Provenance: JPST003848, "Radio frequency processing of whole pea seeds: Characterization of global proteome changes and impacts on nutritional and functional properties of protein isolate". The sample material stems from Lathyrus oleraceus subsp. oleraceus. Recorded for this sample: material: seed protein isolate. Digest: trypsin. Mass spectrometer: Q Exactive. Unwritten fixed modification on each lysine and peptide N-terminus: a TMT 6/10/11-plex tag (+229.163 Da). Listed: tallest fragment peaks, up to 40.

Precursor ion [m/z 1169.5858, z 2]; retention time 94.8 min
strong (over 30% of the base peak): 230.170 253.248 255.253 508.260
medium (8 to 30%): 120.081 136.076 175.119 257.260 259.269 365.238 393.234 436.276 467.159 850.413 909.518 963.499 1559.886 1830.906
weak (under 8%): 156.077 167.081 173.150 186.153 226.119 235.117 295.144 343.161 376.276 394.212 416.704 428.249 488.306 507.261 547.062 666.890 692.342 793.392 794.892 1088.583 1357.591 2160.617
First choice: YDPSTGIYGMDFFVVLER
Est. probability: 0.90
Chemical formula: C106[13C]4H161N22[15N]O31S | Calculated mass: 2337.1554 Da | Precursor error: +0.7 ppm | Matched intensity: 57%
Labelled peaks: imm(F) = 120.081, imm(Y) = 136.076, y1 = 175.119, intact tag = 230.170, internal FF = 295.144, internal PSTG = 343.161, a1 = 365.238, b1 = 393.234, internal FFV = 394.212, internal YGMD = 467.159, b2 = 508.260, b4 = 692.342, b5 = 793.392, b6 = 850.413, y7 = 909.518, b7 = 963.499, y16 = 1830.906